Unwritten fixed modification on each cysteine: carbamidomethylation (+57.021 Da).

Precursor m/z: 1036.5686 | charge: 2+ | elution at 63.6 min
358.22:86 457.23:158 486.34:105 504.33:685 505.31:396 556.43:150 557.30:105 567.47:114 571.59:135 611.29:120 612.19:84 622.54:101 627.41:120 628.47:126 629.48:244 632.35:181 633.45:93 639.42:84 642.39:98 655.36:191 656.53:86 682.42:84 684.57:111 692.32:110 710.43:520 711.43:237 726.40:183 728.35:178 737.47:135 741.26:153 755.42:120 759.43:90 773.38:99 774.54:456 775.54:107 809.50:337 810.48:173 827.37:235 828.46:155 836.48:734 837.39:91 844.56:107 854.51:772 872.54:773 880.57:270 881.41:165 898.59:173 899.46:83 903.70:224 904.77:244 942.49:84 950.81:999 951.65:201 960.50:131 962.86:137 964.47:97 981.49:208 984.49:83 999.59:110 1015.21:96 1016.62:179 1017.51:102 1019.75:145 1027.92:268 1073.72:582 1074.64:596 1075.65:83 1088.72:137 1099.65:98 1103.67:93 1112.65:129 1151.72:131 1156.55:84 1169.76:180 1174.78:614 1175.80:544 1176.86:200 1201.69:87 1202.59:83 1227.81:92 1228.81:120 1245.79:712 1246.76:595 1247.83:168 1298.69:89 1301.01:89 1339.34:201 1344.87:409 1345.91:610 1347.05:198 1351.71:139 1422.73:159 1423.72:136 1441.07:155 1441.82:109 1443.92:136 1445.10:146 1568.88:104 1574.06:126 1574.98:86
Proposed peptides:
#1 TAPTEEVVATGLEAAKPFIK, 0.99
Calculated mass: 2071.1201 Da
Error: +1.2 ppm
Matched intensity: 53%
Backbone bonds with an ion: 11 of 19
Protein: Polyribonucleotide nucleotidyltransferase (pnp, U1F923)
Position in protein: 219-238
Species: Cutibacterium granulosum
Measured neutral mass: 2071.123 Da
Order not shown by the fragments: T1-A2, P3-E6, P17-K20
Peak identities: y4-H2O = 486.34, y4 = 504.33, b6-H2O = 611.29, b6 = 629.48, y5 = 632.35, y5 M+1 = 633.45, b7-H2O = 710.43, b7-H2O M+1 = 711.43, b7 = 728.35, y7 = 774.54, y7 M+1 = 775.54, b8-H2O = 809.50, b8-H2O M+1 = 810.48, b8 = 827.37, b8 M+1 = 828.46, b9-H2O = 880.57, b9-H2O M+1 = 881.41, b9 = 898.59, b9 M+1 = 899.46, y8 = 903.70, y18²⁺ = 950.81, b10-H2O = 981.49, b10 = 999.59, y9 = 1016.62, y9 M+1 = 1017.51, precursor-H2O²⁺ = 1027.92, y10 = 1073.72, b12-H2O = 1151.72, b12 = 1169.76, y11 = 1174.78, y11 M+1 = 1175.80, y12-H2O = 1227.81, y12-NH3 = 1228.81, y12 = 1245.79, y12 M+1 = 1246.76, b13 = 1298.69, y13 = 1344.87, b14-H2O = 1351.71, b15-H2O = 1422.73, b15-H2O M+1 = 1423.72, y14 = 1443.92, y14 M+1 = 1445.10, b16 = 1568.88

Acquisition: The sample under study is from Cutibacterium granulosum DSM 20700. The digesting enzyme was trypsin. Spectra were acquired by CID fragmentation; the instrument was Orbitrap Fusion Lumos. Fragment m/z values are accurate only to about 0.5.